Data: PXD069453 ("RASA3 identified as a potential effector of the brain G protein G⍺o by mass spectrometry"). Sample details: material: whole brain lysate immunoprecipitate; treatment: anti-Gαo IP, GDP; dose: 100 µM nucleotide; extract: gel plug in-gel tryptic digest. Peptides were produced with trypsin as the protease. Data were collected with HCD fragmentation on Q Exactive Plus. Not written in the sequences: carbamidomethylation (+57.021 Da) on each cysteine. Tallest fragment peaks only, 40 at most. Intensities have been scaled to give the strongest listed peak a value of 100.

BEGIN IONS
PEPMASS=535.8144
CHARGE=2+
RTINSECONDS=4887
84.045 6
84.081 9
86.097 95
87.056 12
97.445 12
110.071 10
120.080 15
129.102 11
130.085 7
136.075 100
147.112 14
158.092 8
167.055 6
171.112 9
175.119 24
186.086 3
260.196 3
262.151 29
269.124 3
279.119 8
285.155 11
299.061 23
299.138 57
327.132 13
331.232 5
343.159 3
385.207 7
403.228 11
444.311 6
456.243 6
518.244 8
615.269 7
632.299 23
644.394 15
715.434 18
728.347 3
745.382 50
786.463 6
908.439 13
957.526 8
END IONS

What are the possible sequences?
LGNAAAELAIK [0.99]

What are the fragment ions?
E-H2O immonium: 84.045
K-NH3 immonium: 84.081
L/I immonium: 86.097
N immonium: 87.056
y1-H2O+: 129.102
y1-NH3+: 130.085
y1+: 147.112
b2+: 171.112
y2+: 260.196
b3+: 285.155
y3+: 331.232
AAAE internal: 343.159
AAEL internal: 385.207
y4+: 444.311
y6+: 644.394
y7+: 715.434
y8+: 786.463
y10+: 957.526

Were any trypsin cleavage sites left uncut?
No.